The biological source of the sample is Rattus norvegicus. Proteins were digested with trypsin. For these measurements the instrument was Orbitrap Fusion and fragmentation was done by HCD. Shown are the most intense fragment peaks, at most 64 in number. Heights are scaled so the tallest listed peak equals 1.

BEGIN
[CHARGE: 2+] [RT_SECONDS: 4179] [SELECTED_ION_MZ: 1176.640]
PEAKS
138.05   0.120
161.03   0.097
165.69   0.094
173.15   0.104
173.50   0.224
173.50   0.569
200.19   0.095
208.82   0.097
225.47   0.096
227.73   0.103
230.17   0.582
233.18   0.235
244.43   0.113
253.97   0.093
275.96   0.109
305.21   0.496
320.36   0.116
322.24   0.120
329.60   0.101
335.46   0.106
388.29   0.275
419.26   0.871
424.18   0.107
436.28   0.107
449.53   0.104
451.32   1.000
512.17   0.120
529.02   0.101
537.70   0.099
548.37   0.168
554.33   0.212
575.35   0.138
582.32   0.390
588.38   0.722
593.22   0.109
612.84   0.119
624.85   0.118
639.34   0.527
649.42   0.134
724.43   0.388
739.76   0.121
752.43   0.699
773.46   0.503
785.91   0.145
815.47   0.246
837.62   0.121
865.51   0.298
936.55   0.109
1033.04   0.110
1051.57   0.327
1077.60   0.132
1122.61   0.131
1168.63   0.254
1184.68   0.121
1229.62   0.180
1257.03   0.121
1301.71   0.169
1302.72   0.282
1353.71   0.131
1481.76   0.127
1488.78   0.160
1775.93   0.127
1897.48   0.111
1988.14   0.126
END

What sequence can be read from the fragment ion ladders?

With a charge of 2+, the precursor at m/z 1176.640 amounts to 2351.265 Da as a neutral molecule.

From a start of water plus a proton (19.018), the y ions read from the C-terminal end:
y1 451.32: +432.30 = K(+304.21)
y2 588.38: +137.06 = H
y4 773.46: +185.08 = possibly A + N, or G + Q (order not shown)
y? 1301.71: +528.25 = unidentified residues
Between the last y ion and the whole peptide (MH+): 1050.56 = unidentified residues

b ladder from the N-terminus, baseline proton = 1.007:
b1 419.26: +418.25 = N with the terminal +304.21
b2 582.32: +163.06 = Y
b3 639.34: +57.02 = G
b4 752.43: +113.09 = L/I
b5 865.51: +113.08 = L/I
b6 936.55: +71.04 = A
b7 1051.57: +115.02 = D
b8 1122.61: +71.04 = A

The complement of y 773.46 lies 457.21 from b 1122.61: unidentified residues

Combined: (tmtpro)-NYGLLADA[457.21 Da][185.08 Da]HK(tmtpro). These steps give only the mass of each gap. I and L are not distinguished.

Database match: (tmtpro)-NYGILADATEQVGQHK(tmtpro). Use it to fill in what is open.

The gap of 457.21 is TEQV, calculated 457.217.
The gap of 185.08 is GQ, calculated 185.080.
Whole peptide: calculated 2351.273 Da, measured 2351.265.

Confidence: firm
Fragment matches: {"y1": 451.32, "y2": 588.38, "y4": 773.46, "y9": 1301.71, "b1": 419.26, "b2": 582.32, "b3": 639.34, "b4": 752.43, "b5": 865.51, "b6": 936.55, "b7": 1051.57, "b8": 1122.61, "a2": 554.33, "a4": 724.43, "cleaved tag": 305.21}